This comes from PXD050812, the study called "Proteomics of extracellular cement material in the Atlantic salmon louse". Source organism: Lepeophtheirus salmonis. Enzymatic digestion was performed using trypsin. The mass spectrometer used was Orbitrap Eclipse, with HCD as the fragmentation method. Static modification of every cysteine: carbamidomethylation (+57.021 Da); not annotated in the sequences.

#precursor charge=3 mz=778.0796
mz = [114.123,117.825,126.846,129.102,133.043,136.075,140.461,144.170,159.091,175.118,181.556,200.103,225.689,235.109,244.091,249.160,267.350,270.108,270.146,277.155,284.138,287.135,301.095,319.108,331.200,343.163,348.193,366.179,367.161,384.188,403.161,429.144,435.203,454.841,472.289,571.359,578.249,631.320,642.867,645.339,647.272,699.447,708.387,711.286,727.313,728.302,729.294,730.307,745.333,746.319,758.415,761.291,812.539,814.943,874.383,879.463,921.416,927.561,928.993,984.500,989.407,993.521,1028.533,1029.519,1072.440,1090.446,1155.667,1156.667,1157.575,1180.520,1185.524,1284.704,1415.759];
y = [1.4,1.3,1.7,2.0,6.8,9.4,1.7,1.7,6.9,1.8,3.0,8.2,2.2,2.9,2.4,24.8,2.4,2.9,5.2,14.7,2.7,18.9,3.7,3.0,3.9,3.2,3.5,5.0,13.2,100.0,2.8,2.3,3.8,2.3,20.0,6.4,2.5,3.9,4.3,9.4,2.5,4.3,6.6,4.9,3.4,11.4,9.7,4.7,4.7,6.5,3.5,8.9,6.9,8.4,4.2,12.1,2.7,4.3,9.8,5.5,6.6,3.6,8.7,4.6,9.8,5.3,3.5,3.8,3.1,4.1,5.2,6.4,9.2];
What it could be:
1. LYAQVENVMEDIDLKVPISR [confident]
Molecular formula: C103H170N26O33S | Calculated monoisotopic mass: 2331.2144 Da | Precursor error: +1.1 ppm | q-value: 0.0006 | Neutral mass: 2331.217 Da
Interpreted peaks: {"y1": 175.118, "y4": 472.289, "y5": 571.359, "y6": 699.447, "y7": 812.539, "y8": 927.561, "y10": 1155.667, "y11": 1284.704, "y11^2+": 642.867, "y12": 1415.759, "y12^2+": 708.387, "y14^2+": 814.943, "y15^2+": 879.463, "y16^2+": 928.993, "y18^2+": 1028.533, "b2": 277.155, "b3": 348.193, "y17-17^2+": 984.500, "a2": 249.160, "int VEN": 343.163, "imm. Y": 136.075, "y10 13C": 1156.667}